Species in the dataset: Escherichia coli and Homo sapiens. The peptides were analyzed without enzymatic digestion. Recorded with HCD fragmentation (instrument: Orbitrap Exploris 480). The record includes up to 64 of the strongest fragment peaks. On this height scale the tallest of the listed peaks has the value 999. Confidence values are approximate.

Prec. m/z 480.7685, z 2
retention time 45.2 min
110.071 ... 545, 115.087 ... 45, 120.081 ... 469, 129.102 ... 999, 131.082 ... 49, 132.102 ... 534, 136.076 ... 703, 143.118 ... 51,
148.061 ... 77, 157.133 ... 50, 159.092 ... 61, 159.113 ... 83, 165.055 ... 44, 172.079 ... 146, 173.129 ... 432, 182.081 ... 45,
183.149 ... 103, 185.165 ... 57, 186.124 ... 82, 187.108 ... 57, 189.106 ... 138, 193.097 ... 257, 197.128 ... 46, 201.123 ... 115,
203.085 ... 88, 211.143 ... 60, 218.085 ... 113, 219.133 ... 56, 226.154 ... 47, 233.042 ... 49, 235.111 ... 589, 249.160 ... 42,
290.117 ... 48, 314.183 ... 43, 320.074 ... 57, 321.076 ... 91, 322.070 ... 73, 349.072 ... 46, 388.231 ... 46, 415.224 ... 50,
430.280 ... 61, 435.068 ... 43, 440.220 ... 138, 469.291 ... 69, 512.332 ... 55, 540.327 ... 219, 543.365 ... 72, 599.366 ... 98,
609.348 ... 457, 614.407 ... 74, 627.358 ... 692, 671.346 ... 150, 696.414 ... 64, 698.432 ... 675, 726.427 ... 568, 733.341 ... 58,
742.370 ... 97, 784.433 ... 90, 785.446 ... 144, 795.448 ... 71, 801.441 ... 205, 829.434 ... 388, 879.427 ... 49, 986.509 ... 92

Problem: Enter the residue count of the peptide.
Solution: It has 9 residues.

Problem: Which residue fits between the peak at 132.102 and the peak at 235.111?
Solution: The spacing of 103.009 matches cysteine (C), whose residue mass is 103.009.

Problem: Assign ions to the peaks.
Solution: 132.10 -> y1 | 235.11 -> y2 | 290.12 -> int(SVC) | 314.18 -> b6^2 | 415.22 -> b8^2 | 469.29 -> b4 | 512.33 -> a5 | 540.33 -> b5 | 599.37 -> a6 | 609.35 -> b6-H2O | 627.36 -> b6 | 698.43 -> a7 | 726.43 -> b7 | 801.44 -> a8 | 829.43 -> b8

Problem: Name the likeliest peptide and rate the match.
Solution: VRNVASVCL, 99%

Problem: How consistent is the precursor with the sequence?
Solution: Computed m/z 480.7684, giving +0.2 ppm error.